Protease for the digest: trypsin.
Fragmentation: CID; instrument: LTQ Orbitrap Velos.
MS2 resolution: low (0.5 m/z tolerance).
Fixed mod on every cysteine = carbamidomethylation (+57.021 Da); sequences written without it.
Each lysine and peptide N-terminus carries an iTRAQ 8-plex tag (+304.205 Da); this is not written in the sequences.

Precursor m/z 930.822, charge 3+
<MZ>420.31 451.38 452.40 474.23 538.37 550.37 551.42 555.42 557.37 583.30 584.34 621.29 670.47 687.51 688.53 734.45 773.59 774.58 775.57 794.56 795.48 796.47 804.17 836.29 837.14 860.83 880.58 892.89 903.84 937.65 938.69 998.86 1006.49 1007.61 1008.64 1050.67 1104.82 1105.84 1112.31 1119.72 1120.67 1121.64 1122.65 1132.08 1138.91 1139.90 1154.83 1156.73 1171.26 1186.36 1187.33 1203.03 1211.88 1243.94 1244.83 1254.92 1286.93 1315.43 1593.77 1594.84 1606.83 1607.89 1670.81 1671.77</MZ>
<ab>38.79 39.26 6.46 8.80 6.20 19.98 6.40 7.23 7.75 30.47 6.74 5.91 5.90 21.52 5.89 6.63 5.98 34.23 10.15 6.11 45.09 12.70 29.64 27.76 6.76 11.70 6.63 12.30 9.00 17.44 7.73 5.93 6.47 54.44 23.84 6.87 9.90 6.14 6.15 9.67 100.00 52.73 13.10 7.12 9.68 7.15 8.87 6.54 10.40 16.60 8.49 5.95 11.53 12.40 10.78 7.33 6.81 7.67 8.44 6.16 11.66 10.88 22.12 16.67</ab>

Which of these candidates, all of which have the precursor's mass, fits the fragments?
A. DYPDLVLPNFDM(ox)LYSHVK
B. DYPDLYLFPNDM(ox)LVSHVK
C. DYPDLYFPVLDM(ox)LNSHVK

Candidate A, DYPDLVLPNFDM(ox)LYSHVK. The counts of b and y ions that match are 18 for A, 14 for B and 14 for C.

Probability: 0.99
Assigned peaks:
b7: 1120.67
b6: 1007.61
b7 13C: 1121.64
b4: 795.48
y1: 451.38
b1: 420.31
y4: 774.58
b2: 583.30
y11++: 836.29
b6 13C: 1008.64
y11: 1670.81
y3: 687.51
y2: 550.37
y5: 937.65
y11 13C: 1671.77
y17++: 1186.36
b4 13C: 796.47
y12++: 892.89
y4 13C: 775.57
y16++: 1104.82
b11: 1593.77
y5 13C: 938.69
a2: 555.42
y6: 1050.67
b2 13C: 584.34
a5: 880.58
y1 13C: 452.40
y2 13C: 551.42
b11 13C: 1594.84
b16-H2O++: 1112.31
y14++: 998.86
y3-NH3: 670.47
y3 13C: 688.53